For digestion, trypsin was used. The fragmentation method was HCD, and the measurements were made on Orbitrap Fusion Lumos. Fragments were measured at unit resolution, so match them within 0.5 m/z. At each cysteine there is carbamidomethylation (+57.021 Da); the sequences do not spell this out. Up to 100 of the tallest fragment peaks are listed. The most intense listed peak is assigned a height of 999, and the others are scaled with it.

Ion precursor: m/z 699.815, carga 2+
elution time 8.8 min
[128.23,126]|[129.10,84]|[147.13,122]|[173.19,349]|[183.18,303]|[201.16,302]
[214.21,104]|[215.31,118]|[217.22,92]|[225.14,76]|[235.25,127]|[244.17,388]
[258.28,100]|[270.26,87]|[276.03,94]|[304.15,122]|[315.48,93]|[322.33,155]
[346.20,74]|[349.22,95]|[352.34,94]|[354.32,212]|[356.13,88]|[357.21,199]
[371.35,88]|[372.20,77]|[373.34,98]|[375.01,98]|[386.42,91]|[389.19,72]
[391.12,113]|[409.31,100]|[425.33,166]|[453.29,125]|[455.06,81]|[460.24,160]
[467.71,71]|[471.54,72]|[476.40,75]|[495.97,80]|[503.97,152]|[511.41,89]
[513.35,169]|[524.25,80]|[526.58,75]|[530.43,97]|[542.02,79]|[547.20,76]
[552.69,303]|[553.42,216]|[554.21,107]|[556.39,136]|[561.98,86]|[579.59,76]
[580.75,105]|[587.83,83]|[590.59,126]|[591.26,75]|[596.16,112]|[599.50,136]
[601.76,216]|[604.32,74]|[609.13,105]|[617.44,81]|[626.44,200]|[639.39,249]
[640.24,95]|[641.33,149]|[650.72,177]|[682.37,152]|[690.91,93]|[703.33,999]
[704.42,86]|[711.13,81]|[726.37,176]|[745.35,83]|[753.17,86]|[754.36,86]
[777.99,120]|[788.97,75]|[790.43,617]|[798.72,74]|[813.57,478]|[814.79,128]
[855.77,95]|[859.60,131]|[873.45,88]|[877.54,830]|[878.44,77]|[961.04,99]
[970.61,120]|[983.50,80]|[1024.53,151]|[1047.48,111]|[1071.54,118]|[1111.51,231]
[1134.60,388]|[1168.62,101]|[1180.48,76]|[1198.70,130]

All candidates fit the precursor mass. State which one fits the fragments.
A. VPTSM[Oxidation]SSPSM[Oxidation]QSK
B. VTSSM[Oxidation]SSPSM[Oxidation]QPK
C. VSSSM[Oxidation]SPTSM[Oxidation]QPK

Choose B, VTSSM[Oxidation]SSPSM[Oxidation]QPK.

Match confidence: 99%
What each peak is:
147.13  y1
173.19  a2
183.18  b2-H2O
201.16  b2
244.17  y2
270.26  b3-H2O
352.34  y6^2
357.21  b4-H2O
372.20  y3
556.39  y10^2
591.26  b6-H2O
690.91  prec-H2O^2
703.33  y6
704.42  y6 iso1
790.43  y7
877.54  y8
878.44  y8 iso1
1024.53  y9
1111.51  y10
1180.48  y11-H2O